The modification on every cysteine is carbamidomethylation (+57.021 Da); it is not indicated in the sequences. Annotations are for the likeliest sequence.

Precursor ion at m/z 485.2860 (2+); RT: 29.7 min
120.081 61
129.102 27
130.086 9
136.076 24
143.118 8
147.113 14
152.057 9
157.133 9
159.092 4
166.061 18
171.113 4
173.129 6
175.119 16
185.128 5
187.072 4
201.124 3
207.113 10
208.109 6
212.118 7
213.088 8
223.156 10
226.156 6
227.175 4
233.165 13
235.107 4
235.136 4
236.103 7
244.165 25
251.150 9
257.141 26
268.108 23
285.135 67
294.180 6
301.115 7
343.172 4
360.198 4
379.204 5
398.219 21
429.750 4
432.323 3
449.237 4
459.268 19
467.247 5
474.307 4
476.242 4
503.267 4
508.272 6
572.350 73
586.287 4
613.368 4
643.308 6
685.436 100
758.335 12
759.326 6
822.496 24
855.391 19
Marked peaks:
175.119 → y1
360.198 → y3
459.268 → y4
572.350 → y5
685.436 → y6
822.496 → y7
285.135 → b2
398.219 → b3
343.172 → y3-NH3
257.141 → a2
143.118 → VA-CO internal
171.113 → VA internal
223.156 → HI-CO internal
227.175 → IL internal
251.150 → HI internal
120.081 → imm F
Best match: FHILVANR
Estimated probability: 0.99
PTMs: none
Molecular formula: C45H72N14O10
Precursor mass error: +1.9 ppm
Backbone bonds with an ion: 6 of 7
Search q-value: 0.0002
Probable second peptide in the scan: LPDGYEFK, 2+, precursor 484.74. Ions: y1 147.113, y2 294.180, y4 586.287, y5 643.308, y6 758.335, y7 855.391

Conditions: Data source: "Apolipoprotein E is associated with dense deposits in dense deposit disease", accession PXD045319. Derived from Homo sapiens. Peptides were produced with trypsin as the protease.